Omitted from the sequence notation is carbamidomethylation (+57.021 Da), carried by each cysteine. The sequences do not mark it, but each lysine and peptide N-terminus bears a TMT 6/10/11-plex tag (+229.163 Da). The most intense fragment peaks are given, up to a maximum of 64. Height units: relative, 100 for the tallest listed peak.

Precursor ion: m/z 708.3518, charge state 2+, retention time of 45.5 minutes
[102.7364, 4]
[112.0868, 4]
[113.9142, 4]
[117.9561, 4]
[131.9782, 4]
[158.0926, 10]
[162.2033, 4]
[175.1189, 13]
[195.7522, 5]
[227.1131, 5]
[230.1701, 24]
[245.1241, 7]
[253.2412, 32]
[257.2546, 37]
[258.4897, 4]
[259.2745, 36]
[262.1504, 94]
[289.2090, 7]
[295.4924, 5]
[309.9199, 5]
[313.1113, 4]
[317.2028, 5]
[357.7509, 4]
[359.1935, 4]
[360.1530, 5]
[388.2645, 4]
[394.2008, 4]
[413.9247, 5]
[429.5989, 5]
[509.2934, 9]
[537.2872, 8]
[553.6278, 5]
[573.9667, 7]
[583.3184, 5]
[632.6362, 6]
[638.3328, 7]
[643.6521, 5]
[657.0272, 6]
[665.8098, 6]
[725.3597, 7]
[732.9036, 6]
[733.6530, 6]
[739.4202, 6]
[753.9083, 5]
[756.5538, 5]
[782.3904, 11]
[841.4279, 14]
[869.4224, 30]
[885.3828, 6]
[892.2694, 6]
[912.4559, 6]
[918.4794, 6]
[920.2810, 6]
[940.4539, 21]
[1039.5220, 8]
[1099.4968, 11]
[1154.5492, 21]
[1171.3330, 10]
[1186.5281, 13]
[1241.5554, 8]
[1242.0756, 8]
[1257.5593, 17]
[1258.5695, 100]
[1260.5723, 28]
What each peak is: 112.0868 is Imm-R-NH3, 158.0926 is y1-NH3, 175.1189 is y1, 230.1701 is intact tag, 245.1241 is y2-NH3, 262.1504 is y2, 289.2090 is a1, 317.2028 is b1, 360.1530 is y3-NH3, 509.2934 is a3, 537.2872 is b3, 638.3328 is b4, 725.3597 is b5, 782.3904 is b6, 841.4279 is a7, 869.4224 is b7, 912.4559 is a8, 940.4539 is b8, 1039.5220 is b9, 1099.4968 is y11, 1154.5492 is b10
What it could be:
1. SGYTSGSAVDSR | high, 99%
Elemental formula: C55[13C]4H95N16[15N]O23 | Theoretical neutral mass: 1414.6891 Da | Precursor mass error: -0.1 ppm | Matched intensity: 41% | Protein match: Uncharacterized protein (MGAL_10B054671, A0A8B6E647) | Location: 2005-2016 | Precursor neutral mass: 1414.689 Da

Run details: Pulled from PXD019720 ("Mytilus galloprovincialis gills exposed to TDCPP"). The sample under study is from Mytilus galloprovincialis. Sample conditions: run type: fraction series; material: gills; mixed conditions: control, solvent control (acetone) and TDCPP 10 µg/L at 7 and 28 days; extract: high pH reversed-phase peptide fraction; fraction: fraction 2. Protease: trypsin. Mass spectrometer: LTQ Orbitrap Elite.